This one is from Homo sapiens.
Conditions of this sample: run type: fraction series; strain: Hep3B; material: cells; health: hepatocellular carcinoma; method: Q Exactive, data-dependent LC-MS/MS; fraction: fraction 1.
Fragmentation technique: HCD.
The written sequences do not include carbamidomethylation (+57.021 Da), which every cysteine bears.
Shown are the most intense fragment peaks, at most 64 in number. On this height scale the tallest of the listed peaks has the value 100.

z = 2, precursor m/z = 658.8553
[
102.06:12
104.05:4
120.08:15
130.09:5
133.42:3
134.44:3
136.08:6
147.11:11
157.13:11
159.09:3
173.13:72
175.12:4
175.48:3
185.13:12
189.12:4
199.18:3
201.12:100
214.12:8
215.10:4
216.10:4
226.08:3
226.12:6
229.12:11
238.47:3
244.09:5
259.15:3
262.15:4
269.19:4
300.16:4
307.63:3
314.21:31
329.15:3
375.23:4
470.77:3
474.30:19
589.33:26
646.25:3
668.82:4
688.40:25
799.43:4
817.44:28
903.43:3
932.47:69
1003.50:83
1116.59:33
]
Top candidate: SLLADEVDVLSR, firm, 99%
Share of listed intensity explained: 83%
Organism: Homo sapiens
Residues the ladder does not order: S1-L2
Ion assignments: Imm-E (102.06), int. LA-28 (157.13), a2 (173.13), y1 (175.12), int. LA (185.13), b2 (201.12), int. VD (215.10), int. EV (229.12), y2 (262.15), int. LAD (300.16), b3 (314.21), y3 (375.23), y4 (474.30), y5 (589.33), y6 (688.40), y7-18 (799.43), y7 (817.44), y8 (932.47), y9 (1003.50), y10 (1116.59)